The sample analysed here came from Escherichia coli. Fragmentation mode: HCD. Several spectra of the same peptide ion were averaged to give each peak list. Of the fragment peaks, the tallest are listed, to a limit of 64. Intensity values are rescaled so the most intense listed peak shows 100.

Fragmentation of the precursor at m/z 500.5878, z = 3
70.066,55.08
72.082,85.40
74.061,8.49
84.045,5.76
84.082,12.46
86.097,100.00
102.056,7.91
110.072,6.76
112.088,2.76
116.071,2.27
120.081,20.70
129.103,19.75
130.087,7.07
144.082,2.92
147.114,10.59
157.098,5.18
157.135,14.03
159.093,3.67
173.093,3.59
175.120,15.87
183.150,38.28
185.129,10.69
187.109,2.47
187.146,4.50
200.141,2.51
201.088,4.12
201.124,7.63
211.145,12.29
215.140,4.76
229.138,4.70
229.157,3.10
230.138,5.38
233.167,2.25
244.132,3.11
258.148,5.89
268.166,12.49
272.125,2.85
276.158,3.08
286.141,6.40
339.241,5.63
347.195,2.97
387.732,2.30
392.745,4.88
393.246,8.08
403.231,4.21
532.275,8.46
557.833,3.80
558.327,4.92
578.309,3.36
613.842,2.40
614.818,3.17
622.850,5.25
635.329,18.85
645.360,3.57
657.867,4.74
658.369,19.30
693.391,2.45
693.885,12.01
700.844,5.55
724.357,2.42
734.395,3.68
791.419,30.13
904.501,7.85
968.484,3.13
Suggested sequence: TPGHVDFTIEVER - 90%
PTMs: none; Formula: C66H102N18O22; Monoisotopic mass: 1498.7416 Da; Matched intensity: 48%; Bond coverage: 4 of 12; Protein match: Elongation factor G (fusA, P0A6M8); Taxon: Escherichia coli
Ions assigned:
  86.10 immonium L/I
  72.08 immonium V
  70.07 immonium P
  120.08 immonium F
  175.12 y1
  74.06 a1
  532.28 y4
  102.06 immonium E
  110.07 immonium H
  84.05 immonium E-H2O
  215.14 internal TI
  187.15 internal TI-CO
  403.23 y3
  645.36 y5
  968.48 b9
  112.09 immonium R-NH3